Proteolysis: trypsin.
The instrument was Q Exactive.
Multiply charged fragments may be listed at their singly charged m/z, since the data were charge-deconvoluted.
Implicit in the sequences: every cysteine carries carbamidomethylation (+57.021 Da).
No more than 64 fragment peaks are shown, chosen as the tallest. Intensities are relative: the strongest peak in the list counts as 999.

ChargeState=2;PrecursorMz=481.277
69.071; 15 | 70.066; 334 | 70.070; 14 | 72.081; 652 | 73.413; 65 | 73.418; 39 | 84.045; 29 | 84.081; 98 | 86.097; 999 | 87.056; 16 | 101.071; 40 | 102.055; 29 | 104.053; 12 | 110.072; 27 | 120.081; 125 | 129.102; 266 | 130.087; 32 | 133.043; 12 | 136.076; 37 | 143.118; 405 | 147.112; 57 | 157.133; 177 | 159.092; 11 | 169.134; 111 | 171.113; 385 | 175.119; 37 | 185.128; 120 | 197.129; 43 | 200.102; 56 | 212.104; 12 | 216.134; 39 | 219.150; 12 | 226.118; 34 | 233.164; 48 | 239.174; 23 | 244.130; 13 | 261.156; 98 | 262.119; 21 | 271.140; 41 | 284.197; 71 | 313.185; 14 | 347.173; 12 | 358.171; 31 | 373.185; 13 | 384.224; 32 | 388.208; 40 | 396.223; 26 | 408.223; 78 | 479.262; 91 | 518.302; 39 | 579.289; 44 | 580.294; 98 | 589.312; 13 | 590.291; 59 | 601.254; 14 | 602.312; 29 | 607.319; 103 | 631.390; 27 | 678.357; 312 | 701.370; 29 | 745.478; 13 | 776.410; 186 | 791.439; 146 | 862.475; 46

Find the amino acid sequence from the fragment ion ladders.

Precursor m/z = 481.277, charge = 2+, neutral mass = 960.539 Da.

Stepping through the y ions from the C-terminus, beginning from water plus a proton (19.018):
y1 147.112: +128.094 = K
y2 261.156: +114.044 = N
y3 408.223: +147.067 = F
y4 479.262: +71.039 = A
y5 607.319: +128.057 = Q
y6 678.357: +71.038 = A
y7 791.439: +113.082 = L/I
y8 862.475: +71.036 = A
MH+ exceeds the last y ion by 99.07, corresponding to V

The b ladder begins at 1.007 (a proton) and is read from the N-terminus:
b2 171.113: +170.106 = possibly A + V, or G + L/I
b3 284.197: +113.084 = L/I

Sequence matched: VAIAQAFNK (theoretical mass 960.539 Da). Note that the steps do not separate L from I.

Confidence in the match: 99%
Explained peaks: imm. V at 72.081, imm. Q-NH3 at 84.045, imm. K-NH3 at 84.081, imm. L/I at 86.097, imm. N at 87.056, imm. Q at 101.071, imm. F at 120.081, y1-H2O at 129.102, y1-NH3 at 130.087, a2 at 143.118, y1 at 147.112, int AI-CO at 157.133, b2 at 171.113, int AI at 185.128, int AQ at 200.102, y2-NH3 at 244.130, y2 at 261.156, int FN at 262.119, int AQA at 271.140, b3 at 284.197, int IAQ at 313.185, int QAF at 347.173, int AIAQ at 384.224, y7++ at 396.223, y3 at 408.223, y4 at 479.262, y5-NH3 at 590.291, y5 at 607.319, y6 at 678.357, y7 at 791.439, y8 at 862.475